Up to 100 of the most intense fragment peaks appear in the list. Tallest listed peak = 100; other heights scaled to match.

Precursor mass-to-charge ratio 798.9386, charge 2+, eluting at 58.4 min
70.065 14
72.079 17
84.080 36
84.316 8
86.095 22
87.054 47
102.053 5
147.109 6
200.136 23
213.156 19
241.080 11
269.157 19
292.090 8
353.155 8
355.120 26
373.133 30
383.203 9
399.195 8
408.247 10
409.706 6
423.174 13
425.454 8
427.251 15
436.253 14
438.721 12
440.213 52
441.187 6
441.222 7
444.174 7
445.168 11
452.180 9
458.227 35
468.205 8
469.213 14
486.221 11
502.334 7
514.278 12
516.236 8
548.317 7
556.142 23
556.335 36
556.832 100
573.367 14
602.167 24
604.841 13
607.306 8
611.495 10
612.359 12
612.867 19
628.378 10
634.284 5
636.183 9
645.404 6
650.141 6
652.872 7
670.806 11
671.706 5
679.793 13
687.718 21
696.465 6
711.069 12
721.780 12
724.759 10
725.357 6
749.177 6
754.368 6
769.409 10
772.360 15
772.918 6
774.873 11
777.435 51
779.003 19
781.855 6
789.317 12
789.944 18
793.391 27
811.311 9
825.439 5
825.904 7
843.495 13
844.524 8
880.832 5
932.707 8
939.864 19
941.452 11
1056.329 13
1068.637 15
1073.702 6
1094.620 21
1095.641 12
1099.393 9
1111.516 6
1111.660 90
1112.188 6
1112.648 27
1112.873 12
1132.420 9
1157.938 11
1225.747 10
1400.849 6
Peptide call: EENIPK[+43.0058]AQAALLTR
Posterior probability: 40%
Lower-ranked matches: -
Measured neutral mass: 1595.863 Da
Ions assigned:
* 502.334 = y_4
* 573.367 = y_5
* 843.495 = y_8
* 1111.660 = y_10
* 556.335 = y_10 2+
* 612.867 = y_11 2+
* 373.133 = b_3
* 486.221 = b_4
* 754.368 = b_6
* 1094.620 = y_10-NH3
* 241.080 = b_2-H2O
* 355.120 = b_3-H2O
* 468.205 = b_4-H2O
* 102.053 = a_1
* 789.944 = p-H2O 2+
* 70.065 = P immonium
* 86.095 = L/I immonium
* 87.054 = N immonium

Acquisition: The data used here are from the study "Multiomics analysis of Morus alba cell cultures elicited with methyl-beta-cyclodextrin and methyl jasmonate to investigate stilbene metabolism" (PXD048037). The sample was prepared from Morus alba. Experimental condition: material: suspension culture cells; extract: total protein, phenol extraction, tryptic digest. The proteins had been digested by trypsin. Instrument = 6550 iFunnel Q-TOF LC/MS; fragmentation = CID.